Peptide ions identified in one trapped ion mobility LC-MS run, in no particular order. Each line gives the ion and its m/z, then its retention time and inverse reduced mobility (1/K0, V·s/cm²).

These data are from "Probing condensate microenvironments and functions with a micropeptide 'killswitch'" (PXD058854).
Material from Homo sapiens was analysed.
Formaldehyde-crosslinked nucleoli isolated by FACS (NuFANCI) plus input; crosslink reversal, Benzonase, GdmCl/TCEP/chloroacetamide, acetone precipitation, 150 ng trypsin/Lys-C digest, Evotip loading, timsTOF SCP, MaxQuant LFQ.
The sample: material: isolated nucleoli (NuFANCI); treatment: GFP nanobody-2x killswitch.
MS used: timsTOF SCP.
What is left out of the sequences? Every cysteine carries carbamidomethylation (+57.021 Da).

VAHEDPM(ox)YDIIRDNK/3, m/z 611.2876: 21.8 min, 1/K0 0.881
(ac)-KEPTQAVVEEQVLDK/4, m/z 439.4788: 30.5 min, 1/K0 0.748
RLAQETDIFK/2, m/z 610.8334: 26.2 min, 1/K0 0.936
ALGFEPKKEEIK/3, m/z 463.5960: 20.9 min, 1/K0 0.745
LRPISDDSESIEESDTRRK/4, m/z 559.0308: 18.3 min, 1/K0 0.830
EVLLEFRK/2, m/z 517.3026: 29.7 min, 1/K0 0.859
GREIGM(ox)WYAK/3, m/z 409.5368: 22.2 min, 1/K0 0.730
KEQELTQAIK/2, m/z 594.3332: 17.2 min, 1/K0 0.910
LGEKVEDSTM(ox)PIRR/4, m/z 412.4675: 16.3 min, 1/K0 0.770
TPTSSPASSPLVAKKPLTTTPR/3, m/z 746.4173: 24.1 min, 1/K0 0.988
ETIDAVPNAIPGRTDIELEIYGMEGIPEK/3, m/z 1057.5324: 52.0 min, 1/K0 1.132
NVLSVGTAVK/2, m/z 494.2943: 27.1 min, 1/K0 0.827
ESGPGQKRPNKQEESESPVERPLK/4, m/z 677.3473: 13.2 min, 1/K0 0.879
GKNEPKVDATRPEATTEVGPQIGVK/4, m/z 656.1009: 24.1 min, 1/K0 0.925
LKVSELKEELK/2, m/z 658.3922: 25.5 min, 1/K0 0.993
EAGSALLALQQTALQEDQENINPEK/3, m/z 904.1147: 46.5 min, 1/K0 1.066
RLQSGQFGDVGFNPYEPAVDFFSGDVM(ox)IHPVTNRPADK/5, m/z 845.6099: 51.7 min, 1/K0 1.015
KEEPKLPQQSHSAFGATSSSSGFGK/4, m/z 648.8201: 22.4 min, 1/K0 0.836
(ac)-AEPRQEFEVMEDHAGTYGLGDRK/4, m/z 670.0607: 37.1 min, 1/K0 0.931
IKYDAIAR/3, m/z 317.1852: 18.1 min, 1/K0 0.681
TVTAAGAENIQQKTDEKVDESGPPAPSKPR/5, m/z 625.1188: 21.5 min, 1/K0 0.917
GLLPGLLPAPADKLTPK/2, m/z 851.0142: 47.0 min, 1/K0 1.232
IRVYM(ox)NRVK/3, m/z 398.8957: 12.8 min, 1/K0 0.709
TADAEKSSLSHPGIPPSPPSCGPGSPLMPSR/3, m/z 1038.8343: 27.2 min, 1/K0 1.124
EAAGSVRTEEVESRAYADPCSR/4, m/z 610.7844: 20.1 min, 1/K0 0.870
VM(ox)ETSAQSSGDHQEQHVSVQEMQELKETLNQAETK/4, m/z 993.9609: 36.1 min, 1/K0 1.137
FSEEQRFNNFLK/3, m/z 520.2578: 33.5 min, 1/K0 0.797
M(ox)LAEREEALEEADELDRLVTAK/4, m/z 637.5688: 43.5 min, 1/K0 0.864
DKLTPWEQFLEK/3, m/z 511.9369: 46.7 min, 1/K0 0.729
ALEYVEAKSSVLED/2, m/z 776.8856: 33.3 min, 1/K0 1.055
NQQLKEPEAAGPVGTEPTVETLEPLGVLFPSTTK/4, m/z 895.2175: 55.7 min, 1/K0 1.083
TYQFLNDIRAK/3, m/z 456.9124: 33.4 min, 1/K0 0.748
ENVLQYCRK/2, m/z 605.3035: 17.9 min, 1/K0 0.906
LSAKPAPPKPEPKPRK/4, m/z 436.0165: 11.4 min, 1/K0 0.834
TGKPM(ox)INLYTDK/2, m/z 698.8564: 22.8 min, 1/K0 0.983
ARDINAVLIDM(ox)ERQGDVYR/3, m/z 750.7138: 40.9 min, 1/K0 0.967
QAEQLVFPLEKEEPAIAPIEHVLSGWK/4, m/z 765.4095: 59.3 min, 1/K0 1.015
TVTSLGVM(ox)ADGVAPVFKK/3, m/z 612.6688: 36.8 min, 1/K0 0.905
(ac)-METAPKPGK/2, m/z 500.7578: 16.0 min, 1/K0 0.825
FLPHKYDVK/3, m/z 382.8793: 16.9 min, 1/K0 0.719
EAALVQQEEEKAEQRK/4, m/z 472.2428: 18.6 min, 1/K0 0.765
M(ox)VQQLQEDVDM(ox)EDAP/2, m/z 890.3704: 28.5 min, 1/K0 1.115
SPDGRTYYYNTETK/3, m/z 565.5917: 16.6 min, 1/K0 0.805
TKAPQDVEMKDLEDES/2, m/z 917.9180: 25.2 min, 1/K0 1.105
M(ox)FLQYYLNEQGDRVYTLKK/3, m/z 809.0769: 39.1 min, 1/K0 0.995
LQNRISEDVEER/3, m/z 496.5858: 18.3 min, 1/K0 0.781
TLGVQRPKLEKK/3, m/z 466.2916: 14.6 min, 1/K0 0.763
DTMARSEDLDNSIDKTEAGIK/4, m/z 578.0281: 28.2 min, 1/K0 0.817
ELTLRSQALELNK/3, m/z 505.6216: 31.8 min, 1/K0 0.762
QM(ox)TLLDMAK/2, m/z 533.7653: 31.9 min, 1/K0 0.898
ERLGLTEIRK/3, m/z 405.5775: 20.2 min, 1/K0 0.718
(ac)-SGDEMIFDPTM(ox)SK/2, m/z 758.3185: 40.1 min, 1/K0 1.020
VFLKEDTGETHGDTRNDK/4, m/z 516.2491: 14.2 min, 1/K0 0.806